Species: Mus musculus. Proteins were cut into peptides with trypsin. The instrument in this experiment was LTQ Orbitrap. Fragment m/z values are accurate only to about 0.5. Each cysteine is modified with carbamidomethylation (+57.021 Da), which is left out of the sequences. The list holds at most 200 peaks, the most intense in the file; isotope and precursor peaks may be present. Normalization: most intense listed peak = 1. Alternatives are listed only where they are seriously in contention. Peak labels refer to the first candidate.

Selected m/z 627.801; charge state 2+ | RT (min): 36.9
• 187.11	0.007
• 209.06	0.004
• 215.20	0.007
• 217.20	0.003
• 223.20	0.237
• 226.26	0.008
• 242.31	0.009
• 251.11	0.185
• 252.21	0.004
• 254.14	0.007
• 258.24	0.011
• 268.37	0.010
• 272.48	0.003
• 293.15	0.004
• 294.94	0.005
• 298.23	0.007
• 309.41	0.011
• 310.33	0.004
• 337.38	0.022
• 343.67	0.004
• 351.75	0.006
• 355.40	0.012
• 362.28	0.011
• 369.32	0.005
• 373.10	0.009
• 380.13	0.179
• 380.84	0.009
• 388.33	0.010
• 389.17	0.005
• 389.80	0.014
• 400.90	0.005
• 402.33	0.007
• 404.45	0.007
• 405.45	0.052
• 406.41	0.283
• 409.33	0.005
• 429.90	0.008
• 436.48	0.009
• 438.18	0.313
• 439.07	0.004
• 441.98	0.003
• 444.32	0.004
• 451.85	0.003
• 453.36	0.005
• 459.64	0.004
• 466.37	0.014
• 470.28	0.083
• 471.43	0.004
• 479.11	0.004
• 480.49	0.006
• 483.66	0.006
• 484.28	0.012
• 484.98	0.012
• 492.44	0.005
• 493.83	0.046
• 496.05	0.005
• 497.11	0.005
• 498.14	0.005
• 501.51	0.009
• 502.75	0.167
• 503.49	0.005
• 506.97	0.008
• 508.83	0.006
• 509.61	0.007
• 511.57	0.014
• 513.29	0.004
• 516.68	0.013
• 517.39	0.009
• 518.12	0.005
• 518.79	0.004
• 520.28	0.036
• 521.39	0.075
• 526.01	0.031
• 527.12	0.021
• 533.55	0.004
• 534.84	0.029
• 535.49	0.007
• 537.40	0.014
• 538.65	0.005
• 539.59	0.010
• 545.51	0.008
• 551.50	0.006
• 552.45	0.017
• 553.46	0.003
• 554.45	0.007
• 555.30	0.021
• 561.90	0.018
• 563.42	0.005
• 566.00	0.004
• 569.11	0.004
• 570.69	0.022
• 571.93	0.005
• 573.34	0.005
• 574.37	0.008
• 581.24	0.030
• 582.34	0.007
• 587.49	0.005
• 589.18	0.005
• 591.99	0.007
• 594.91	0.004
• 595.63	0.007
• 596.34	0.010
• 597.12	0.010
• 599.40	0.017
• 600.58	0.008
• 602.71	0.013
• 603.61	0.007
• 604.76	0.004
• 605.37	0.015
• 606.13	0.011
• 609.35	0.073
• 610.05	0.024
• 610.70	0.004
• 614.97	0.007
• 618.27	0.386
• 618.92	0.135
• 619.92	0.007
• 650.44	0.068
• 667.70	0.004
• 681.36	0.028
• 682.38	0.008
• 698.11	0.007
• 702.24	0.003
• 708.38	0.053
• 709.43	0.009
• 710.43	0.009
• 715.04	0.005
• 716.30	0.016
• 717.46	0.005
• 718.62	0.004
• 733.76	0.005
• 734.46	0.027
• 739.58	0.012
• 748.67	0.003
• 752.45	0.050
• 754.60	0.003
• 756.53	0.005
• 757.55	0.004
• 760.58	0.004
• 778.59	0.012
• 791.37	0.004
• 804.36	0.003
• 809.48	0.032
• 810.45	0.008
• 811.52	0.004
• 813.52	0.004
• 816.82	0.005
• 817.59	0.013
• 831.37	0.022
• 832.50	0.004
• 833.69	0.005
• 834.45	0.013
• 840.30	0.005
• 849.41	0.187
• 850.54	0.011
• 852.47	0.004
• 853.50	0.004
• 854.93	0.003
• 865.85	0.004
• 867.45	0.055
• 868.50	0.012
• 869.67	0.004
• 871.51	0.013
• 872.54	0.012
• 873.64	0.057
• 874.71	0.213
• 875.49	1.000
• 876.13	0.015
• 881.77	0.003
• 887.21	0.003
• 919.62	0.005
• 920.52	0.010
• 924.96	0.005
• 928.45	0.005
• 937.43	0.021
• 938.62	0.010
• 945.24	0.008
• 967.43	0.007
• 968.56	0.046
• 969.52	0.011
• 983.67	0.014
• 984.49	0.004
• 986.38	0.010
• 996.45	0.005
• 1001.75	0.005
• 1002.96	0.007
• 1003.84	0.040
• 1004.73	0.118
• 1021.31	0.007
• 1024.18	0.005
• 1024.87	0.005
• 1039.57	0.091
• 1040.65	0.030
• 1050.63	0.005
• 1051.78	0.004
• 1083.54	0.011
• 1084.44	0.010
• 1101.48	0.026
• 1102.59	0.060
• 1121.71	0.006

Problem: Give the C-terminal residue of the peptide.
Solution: K = lysine.

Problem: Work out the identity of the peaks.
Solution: y4 406.41 | y5 +D 521.39 | y6 +E 650.44 | y8 +PQ 875.49 | y8++ 438.18 | y9 +E 1004.73 | y9++ 502.75 | b2 +SY 251.11 | b3 +E 380.13 | b6 +PQE 734.46 | b7 +D 849.41 | b10 +PGV 1102.59 | b7-H2O 831.37 | a2 223.20 | parent-H2O++ 618.92 | b7-H2O isotope 832.50 | b7 isotope 850.54

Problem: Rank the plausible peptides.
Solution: SYEPQEDPGVK[Label:13C(6)]
Match probability: 0.99

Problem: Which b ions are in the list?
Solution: b2, b3, b6, b7 and b10.

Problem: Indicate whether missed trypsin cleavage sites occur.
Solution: No.

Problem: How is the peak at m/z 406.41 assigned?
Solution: The ion observed at m/z 406.41 is y4. It represents the last 4 residues (PGVK), charge 1+.